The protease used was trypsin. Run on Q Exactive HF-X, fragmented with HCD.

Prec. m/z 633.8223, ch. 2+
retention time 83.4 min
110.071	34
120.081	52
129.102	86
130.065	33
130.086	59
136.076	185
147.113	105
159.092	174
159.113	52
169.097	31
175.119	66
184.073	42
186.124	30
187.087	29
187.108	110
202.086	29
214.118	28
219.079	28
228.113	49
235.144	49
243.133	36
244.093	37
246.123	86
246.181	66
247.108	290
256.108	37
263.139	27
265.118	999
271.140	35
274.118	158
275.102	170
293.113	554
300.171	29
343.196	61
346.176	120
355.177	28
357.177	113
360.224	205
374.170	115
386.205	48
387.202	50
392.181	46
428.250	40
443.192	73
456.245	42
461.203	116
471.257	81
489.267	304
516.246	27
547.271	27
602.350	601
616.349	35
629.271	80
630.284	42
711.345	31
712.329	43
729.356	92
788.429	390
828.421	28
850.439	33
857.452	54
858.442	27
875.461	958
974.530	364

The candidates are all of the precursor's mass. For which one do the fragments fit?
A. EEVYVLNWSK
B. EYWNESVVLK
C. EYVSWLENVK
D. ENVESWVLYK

C
Matched ions (b and y): 1 for A, 3 for B, 10 for C and 2 for D.

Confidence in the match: firm
Fragment annotation: 147.113 is y1; 246.181 is y2; 360.224 is y3; 489.267 is y4; 602.350 is y5; 788.429 is y6; 875.461 is y7; 974.530 is y8; 293.113 is b2; 392.181 is b3; 129.102 is y1-18; 130.086 is y1-17; 343.196 is y3-17; 471.257 is y4-18; 386.205 is y6-17(2+); 857.452 is y7-18; 858.442 is y7-17; 275.102 is b2-18; 374.170 is b3-18; 461.203 is b4-18; 265.118 is a2; 159.113 is int. VS-28; 169.097 is int. VS-18; 186.124 is int. NV-28; 187.108 is int. VS; 214.118 is int. NV; 235.144 is int. YV-28; 243.133 is int. LE; 244.093 is int. EN; 246.123 is int. SW-28; 256.108 is int. SW-18; 263.139 is int. YV; 274.118 is int. SW; 300.171 is int. WL; 357.177 is int. LEN; 387.202 is int. SWL; 456.245 is int. LENV; 516.246 is int. SWLE; 136.076 is imm(Y); 159.092 is imm(W)